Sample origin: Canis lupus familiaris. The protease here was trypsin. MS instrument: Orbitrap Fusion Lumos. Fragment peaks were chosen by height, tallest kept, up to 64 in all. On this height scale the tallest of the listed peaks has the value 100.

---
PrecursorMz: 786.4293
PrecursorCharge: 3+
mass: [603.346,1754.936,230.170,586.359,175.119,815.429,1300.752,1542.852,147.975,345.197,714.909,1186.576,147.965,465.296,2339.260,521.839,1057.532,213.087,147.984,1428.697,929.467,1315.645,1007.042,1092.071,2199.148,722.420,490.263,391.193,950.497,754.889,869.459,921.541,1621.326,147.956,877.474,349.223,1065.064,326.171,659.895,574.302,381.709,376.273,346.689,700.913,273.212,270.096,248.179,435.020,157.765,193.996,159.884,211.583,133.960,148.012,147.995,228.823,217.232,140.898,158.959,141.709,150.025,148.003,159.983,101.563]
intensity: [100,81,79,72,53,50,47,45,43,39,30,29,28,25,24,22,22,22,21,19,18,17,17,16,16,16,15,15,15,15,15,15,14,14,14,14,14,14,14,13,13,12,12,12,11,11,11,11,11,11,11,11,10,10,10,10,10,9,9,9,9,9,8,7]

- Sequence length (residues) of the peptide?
  It has 16 residues.

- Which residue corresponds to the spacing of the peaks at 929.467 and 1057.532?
  The match is glutamine (Q): gap 128.065, residue mass 128.059.

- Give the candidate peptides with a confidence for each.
    [+229.1629]-DINK[+229.1629]LEEQNPDIVSER, probability 0.99

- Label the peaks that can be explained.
  m/z 175.119: y1 +R
m/z 391.193: y3 +SE
m/z 490.263: y4 +V
m/z 603.346: y5 +I
m/z 815.429: y7 +PD
m/z 929.467: y8 +N
m/z 1057.532: y9 +Q
m/z 1186.576: y10 +E
m/z 1428.697: y12 +LE
m/z 950.497: y14 2+ +NK[+229.1629]
m/z 1007.042: y15 2+ +I
m/z 345.197: b1 +[+229.1629]-D
m/z 465.296: b4 2+ +INK[+229.1629]
m/z 521.839: b5 2+ +L
m/z 586.359: b6 2+ +E
m/z 1300.752: b7 +E
m/z 714.909: b8 2+ +Q
m/z 1542.852: b9 +N
m/z 1754.936: b11 +PD
m/z 1092.071: b15 2+
m/z 869.459: b11-NH3 2+
m/z 213.087: PD internal
m/z 326.171: PDI internal
m/z 230.170: tag ion